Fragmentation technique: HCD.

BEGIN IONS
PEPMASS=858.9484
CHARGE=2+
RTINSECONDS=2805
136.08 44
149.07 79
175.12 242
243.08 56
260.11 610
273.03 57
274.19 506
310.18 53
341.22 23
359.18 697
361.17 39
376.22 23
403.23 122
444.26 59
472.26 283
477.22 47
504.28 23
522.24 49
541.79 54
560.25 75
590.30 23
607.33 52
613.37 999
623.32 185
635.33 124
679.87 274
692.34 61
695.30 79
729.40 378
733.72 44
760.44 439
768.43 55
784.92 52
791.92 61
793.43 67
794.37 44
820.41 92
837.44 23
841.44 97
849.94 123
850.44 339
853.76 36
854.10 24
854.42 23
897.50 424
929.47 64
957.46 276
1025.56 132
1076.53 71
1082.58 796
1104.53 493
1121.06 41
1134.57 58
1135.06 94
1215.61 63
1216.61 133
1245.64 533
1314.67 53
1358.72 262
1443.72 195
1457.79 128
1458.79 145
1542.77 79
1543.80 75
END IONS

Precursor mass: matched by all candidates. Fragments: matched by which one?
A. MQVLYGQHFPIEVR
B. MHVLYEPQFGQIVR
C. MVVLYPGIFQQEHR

MQVLYGQHFPIEVR, choice A. Matches among the b and y ions: 27 for A, 5 for B and 3 for C.

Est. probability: 99%
Assignments:
613.37  y5
1082.58  y9
359.18  b3
260.11  b2
1245.64  y10
274.19  y2
1104.53  b9
760.44  y6
897.50  y7
729.40  y12(2+)
850.44  precursor-17(2+)
472.26  b4
957.46  b8
679.87  y11(2+)
1358.72  y11
175.12  y1
1443.72  b12
623.32  y10(2+)
1458.79  y12 13C
1025.56  y8
1457.79  y12
635.33  b5
849.94  precursor-18(2+)
403.23  y3
820.41  b7
1542.77  b13
1076.53  a9
793.43  y13(2+)
929.47  a8
692.34  b6
444.26  a4
243.08  b2-17
541.79  y9(2+)
1314.67  b11
607.33  a5
784.92  y13-17(2+)
136.08  Y immonium
341.22  int QVL
376.22  int VLY
504.28  int QVLY